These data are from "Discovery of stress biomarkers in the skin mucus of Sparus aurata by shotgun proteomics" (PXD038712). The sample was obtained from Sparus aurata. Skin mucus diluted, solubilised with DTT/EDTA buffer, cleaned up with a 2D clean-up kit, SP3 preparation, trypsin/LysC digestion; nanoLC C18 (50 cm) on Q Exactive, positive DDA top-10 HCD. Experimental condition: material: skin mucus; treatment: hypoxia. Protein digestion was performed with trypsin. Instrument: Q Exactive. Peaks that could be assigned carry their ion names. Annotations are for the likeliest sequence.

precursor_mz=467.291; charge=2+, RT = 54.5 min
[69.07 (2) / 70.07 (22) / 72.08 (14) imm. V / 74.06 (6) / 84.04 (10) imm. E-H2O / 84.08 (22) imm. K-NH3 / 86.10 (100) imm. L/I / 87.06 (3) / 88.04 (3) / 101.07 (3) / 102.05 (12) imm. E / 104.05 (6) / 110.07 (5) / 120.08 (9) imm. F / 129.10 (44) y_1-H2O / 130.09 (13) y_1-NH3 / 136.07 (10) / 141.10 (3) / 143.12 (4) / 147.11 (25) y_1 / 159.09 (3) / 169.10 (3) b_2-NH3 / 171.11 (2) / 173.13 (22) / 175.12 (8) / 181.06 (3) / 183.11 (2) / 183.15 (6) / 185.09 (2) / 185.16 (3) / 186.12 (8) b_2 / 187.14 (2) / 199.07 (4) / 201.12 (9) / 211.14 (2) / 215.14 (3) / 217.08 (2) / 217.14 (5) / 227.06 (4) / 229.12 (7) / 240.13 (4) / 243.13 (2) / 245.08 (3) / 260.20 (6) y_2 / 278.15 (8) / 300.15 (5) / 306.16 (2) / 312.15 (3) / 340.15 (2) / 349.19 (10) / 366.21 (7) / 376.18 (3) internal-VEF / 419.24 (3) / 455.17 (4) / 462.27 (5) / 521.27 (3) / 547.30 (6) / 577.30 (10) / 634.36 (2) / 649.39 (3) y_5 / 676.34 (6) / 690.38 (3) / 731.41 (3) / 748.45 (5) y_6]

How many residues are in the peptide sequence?
Its length is 8 residues.

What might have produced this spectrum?
GKVEFLLK
Match confidence: near certain
Other possibilities: none in contention

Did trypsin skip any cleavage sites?
1, on the C-terminal side of K2.

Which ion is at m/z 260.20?
For m/z 260.20, the assignment is y_2: the last 2 residues (LK), charge 1+.

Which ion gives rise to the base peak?
The m/z 86.10 peak is imm. L/I, meaning the immonium ion of leucine or isoleucine.